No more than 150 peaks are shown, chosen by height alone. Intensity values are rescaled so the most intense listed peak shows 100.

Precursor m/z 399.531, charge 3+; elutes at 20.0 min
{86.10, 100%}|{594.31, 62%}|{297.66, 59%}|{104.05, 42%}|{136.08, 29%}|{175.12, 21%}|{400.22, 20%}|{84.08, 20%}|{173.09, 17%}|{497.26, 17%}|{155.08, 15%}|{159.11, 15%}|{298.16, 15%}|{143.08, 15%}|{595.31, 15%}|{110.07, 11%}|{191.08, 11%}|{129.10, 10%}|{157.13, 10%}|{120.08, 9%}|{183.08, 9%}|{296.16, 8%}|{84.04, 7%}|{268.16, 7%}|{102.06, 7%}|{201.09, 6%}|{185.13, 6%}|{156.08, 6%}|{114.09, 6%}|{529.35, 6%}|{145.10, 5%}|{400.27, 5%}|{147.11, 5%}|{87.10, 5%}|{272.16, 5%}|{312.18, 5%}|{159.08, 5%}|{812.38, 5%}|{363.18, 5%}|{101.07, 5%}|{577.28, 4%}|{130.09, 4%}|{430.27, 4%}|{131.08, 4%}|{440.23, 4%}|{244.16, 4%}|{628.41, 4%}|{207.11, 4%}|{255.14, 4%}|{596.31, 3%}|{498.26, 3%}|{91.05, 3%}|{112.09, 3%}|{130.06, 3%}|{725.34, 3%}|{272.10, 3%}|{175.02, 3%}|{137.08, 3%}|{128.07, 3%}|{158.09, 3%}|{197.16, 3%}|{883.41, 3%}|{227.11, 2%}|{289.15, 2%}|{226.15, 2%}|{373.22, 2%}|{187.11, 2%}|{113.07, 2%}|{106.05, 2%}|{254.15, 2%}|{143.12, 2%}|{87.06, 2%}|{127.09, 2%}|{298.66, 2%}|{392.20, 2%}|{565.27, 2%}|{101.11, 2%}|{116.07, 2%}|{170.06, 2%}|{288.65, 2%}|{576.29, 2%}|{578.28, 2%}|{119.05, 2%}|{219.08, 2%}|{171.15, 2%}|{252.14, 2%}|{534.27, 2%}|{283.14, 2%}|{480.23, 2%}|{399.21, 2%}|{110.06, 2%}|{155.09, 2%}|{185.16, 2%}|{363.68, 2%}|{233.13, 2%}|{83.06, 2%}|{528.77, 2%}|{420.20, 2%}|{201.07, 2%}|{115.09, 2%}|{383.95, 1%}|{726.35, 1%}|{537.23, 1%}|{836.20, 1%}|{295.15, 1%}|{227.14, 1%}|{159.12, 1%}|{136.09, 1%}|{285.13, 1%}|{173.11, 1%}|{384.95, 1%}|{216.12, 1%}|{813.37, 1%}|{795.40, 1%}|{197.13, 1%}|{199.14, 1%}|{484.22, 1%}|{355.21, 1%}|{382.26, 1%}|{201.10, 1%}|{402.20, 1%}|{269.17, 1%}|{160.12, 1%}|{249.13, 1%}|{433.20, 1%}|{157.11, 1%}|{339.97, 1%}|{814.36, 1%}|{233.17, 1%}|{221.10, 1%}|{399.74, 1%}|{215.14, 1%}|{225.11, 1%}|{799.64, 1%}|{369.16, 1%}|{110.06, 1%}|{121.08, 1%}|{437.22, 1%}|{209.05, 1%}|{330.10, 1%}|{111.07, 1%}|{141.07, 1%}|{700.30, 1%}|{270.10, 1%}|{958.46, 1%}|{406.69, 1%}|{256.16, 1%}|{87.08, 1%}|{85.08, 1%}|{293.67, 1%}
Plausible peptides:
  EAIASMPGQHR, probability 0.99
Mods: none
Formula: C49H81N17O16S
Bonds covered: 9 of 10
Protein match: Delta-aminolevulinic acid dehydratase (hemB, A0A0K2GB49)
Protein's organism: Nitrospira moscoviensis
Residues whose order the peaks leave open: I3-A4
Marked peaks:
- immonium E-H2O, 84.04
- immonium L/I, 86.10
- immonium L/I 13C, 87.10
- immonium Q, 101.07
- a1+, 102.06
- immonium M, 104.05
- immonium H, 110.07
- immonium H 13C, 111.07
- immonium R-NH3, 112.09
- internal PG-CO, 127.09
- internal AS-CO, 131.08
- internal AS-H2O, 141.07
- internal PG, 155.08
- y1-H2O+, 157.11
- internal AI-CO, 157.13
- y1-NH3+, 158.09
- internal AS, 159.08
- a2+, 173.09
- y1+, 175.12
- b2-H2O+, 183.08
- internal AI, 185.13
- internal SM-CO, 191.08
- internal SM-H2O, 201.07
- b2+, 201.09
- internal SM, 219.08
- y4++, 249.13
- internal IAS-H2O, 254.15
- internal AIA, 256.16
- internal IAS, 272.16
- internal PGQ, 283.14
- y5-NH3++, 289.15
- y2-NH3+, 295.15
- b3-H2O+, 296.16
- y5++, 297.66
- y5++ 13C, 298.16
- y5++ 13C2, 298.66
- y2+, 312.18
- y6++, 363.18
- y6++ 13C, 363.68
- y7++, 406.69
- internal PGQH, 420.20
- y8-H2O++, 433.20
- y3+, 440.23
- y4-NH3+, 480.23
- y4+, 497.26
- y4+ 13C, 498.26
- y10++, 534.27
- y5-NH3+, 577.28
- y5-NH3+ 13C, 578.28
- y5+, 594.31
- y5+ 13C, 595.31
- y6+, 725.34
- y6+ 13C, 726.35
- y7+, 812.38

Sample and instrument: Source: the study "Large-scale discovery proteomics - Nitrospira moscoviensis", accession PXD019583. The sample was taken from Nitrospira moscoviensis. The peptides result from digestion with trypsin. Note that the instrument was Q Exactive.